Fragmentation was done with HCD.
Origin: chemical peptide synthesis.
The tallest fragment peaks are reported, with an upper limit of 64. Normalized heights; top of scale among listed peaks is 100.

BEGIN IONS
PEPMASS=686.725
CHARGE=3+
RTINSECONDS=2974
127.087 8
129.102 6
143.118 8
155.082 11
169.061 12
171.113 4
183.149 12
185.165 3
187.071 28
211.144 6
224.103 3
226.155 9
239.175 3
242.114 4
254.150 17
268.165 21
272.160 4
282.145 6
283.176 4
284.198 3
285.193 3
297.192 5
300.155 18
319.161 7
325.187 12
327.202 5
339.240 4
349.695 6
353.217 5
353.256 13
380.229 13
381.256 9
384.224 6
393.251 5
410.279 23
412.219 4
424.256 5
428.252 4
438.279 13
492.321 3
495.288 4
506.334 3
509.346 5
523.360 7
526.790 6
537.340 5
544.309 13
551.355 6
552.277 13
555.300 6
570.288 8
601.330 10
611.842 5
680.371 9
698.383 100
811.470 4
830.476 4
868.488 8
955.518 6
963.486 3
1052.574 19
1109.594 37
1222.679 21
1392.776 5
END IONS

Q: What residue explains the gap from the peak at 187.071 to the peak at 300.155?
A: They sit 113.084 apart, and that matches leucine or isoleucine (L/I) (residue mass 113.084).

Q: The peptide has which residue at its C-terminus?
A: It is lysine (K).

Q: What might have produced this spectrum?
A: EGIVGPLGILGPSGLPGPKGDK
Match confidence: secure
Runners-up: none close

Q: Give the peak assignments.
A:
- int GP-CO, 127.087
- y1-H2O, 129.102
- int GI-CO, 143.118
- int GP, 155.082
- b2-H2O, 169.061
- int GI, 171.113
- int PL-CO, 183.149
- b2, 187.071
- int PL, 211.144
- int GPS-H2O, 224.103
- int PK, 226.155
- int GPS, 242.114
- int VGP, 254.150
- int GPL, 268.165
- a3, 272.160
- b3-H2O, 282.145
- int GPK, 283.176
- int LGI, 284.198
- b3, 300.155
- y3, 319.161
- int GPLG, 325.187
- int GIVG, 327.202
- y7^2+, 349.695
- int PGPK, 380.229
- y11^2+, 526.790
- y5, 544.309
- int PLGILG, 551.355
- int PGPKGD, 552.277
- y12^2+, 555.300
- y6, 601.330
- y13^2+, 611.842
- y7-H2O, 680.371
- y7, 698.383
- y8, 811.470
- y18^2+, 830.476
- y9, 868.488
- y10, 955.518
- y11, 1052.574
- y12, 1109.594
- y13, 1222.679
- y15, 1392.776